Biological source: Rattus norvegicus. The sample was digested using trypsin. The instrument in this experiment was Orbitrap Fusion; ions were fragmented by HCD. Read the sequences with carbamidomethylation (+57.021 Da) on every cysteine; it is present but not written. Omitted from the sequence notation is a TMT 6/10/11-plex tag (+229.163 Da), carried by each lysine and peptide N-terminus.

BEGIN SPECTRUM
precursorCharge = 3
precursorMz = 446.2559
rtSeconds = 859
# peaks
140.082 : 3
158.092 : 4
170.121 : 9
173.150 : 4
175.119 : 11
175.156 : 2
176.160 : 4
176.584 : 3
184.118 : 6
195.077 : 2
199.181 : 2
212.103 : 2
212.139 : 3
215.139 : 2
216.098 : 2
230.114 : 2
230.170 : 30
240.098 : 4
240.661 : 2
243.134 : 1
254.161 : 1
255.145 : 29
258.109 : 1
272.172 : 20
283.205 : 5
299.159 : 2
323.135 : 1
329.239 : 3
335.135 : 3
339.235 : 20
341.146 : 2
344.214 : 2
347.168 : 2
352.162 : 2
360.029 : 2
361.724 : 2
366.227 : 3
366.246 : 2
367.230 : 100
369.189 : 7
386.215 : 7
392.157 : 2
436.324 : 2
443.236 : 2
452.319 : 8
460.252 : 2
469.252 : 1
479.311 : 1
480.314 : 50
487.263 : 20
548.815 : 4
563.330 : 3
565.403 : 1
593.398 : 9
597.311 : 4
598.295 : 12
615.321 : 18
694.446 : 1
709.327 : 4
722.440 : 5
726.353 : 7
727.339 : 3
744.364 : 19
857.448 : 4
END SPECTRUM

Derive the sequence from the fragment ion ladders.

Precursor: m/z 446.2559; charge: 3+; neutral mass: 1335.746 Da.

The y-ion series, read from the C-terminus, with a start of 19.018 (water plus a proton):
y1 175.119: +156.101 = R
y2 272.172: +97.053 = P
y3 386.215: +114.043 = N
y4 487.263: +101.048 = T
y5 615.321: +128.058 = Q
y6 744.364: +129.043 = E
y7 857.448: +113.084 = L/I
From the final y ion to the whole peptide (MH+): 479.31 = a gap consistent with H + L/I, after taking off the terminal +229.16

b ions: N-terminus first, starting mass one proton (1.007):
b1 367.230: +366.223 = H with the terminal +229.16
b2 480.314: +113.084 = L/I
b3 593.398: +113.084 = L/I
b4 722.440: +129.042 = E

The peptide HLLEQTNPR is the match, with a theoretical mass of 1335.746 Da. Telling L from I takes more than these masses.

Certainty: 99%
What each peak is: y1 +R = 175.119 | y2 +P = 272.172 | y3 +N = 386.215 | y4 +T = 487.263 | y5 +Q = 615.321 | y6 +E = 744.364 | y7 +L = 857.448 | b1 +H = 367.230 | b1 2+ = 184.118 | b2 +L = 480.314 | b2 2+ = 240.661 | b3 +L = 593.398 | b4 +E = 722.440 | b4 2+ = 361.724 | y1-NH3 = 158.092 | y2-H2O = 254.161 | y2-NH3 = 255.145 | y3-NH3 = 369.189 | y4-H2O = 469.252 | y5-H2O = 597.311 | y5-NH3 = 598.295 | y5-H2O 2+ = 299.159 | y6-H2O = 726.353 | y6-NH3 = 727.339 | a1 = 339.235 | a2 = 452.319 | a3 = 565.403 | a4 = 694.446 | internal NP = 212.103 | internal LE-CO = 215.139 | internal TN = 216.098 | internal QT = 230.114 | internal EQ-H2O = 240.098 | internal LE = 243.134 | internal EQ = 258.109 | cleaved tag = 230.170